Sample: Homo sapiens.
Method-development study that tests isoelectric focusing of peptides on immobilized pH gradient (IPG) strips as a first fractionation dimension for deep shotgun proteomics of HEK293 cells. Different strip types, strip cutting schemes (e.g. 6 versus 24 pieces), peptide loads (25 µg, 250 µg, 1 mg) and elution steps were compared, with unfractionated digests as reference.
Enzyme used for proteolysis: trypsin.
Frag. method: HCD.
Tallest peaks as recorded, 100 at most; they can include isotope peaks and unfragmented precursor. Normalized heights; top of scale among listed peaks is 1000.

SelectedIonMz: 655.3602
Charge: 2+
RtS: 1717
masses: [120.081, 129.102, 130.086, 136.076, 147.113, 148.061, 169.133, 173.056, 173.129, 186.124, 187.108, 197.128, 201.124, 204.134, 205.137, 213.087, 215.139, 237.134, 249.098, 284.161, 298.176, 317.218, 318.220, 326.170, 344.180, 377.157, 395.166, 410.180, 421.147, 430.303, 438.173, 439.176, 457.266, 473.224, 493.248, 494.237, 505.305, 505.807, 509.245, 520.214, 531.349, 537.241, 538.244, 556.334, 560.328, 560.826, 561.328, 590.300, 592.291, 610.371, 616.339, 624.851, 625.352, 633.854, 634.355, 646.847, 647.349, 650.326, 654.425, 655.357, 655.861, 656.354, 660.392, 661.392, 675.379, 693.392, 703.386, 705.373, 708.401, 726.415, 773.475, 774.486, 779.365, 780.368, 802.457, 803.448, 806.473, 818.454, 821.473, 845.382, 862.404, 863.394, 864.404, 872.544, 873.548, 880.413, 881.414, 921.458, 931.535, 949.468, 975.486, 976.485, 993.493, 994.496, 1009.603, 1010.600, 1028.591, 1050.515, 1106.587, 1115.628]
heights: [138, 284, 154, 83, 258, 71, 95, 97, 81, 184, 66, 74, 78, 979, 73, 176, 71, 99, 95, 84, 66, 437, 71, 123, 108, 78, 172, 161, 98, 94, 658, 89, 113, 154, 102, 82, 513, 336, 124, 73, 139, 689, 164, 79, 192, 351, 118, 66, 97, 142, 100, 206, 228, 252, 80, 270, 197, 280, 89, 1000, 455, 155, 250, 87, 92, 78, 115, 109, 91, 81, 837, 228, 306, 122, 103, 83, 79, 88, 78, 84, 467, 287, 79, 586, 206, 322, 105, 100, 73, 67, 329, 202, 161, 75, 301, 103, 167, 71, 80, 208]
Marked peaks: 655.357 precursor^2+, 204.134 y2, 773.475 y7, 537.241 b4, 438.173 b3, 872.544 y8, 505.305 y9^2+, 862.404 b7-H2O, 655.861 precursor^2+ M+1, 317.218 y3, 560.826 y10-H2O^2+, 505.807 y9^2+ M+1, 975.486 b8-H2O, 880.413 b7, 779.365 b6, 1009.603 y9, 863.394 b7-NH3, 129.102 y1-H2O, 650.326 b5, 646.847 precursor-NH3^2+, 147.113 y1, 660.392 y6, 873.548 y8 M+1, 976.485 b8-H2O M+1, 647.349 precursor-NH3^2+ M+1, 186.124 y2-H2O, 538.244 b4 M+1, 410.180 a3, 993.493 b8, 130.086 y1-NH3, 531.349 y5, 509.245 a4, 326.170 int(IET-H2O), 780.368 b6 M+1, 561.328 y10-H2O^2+ M+1, 457.266 int(IETL), 344.180 int(IET), 881.414 b7 M+1, 1010.600 y9 M+1, 237.134 int(HV), 421.147 b3-NH3, 430.303 y4, 439.176 b3 M+1, 661.392 y6 M+1, 1106.587 b9, 864.404 b7-NH3 M+1, 994.496 b8 M+1, 197.128 int(TL-H2O), 205.137 y2 M+1, 520.214 b4-NH3, 318.220 y3 M+1, 215.139 int(TL), 187.108 y2-NH3
Sequences that fit: {"(+43.01)-QQ(+0.98)HVIETLIGK": 0.60, "(+43.01)-Q(+0.98)QHVIETLIGK": 0.35}
From protein: T-complex protein 1 subunit epsilon (CCT5, P48643)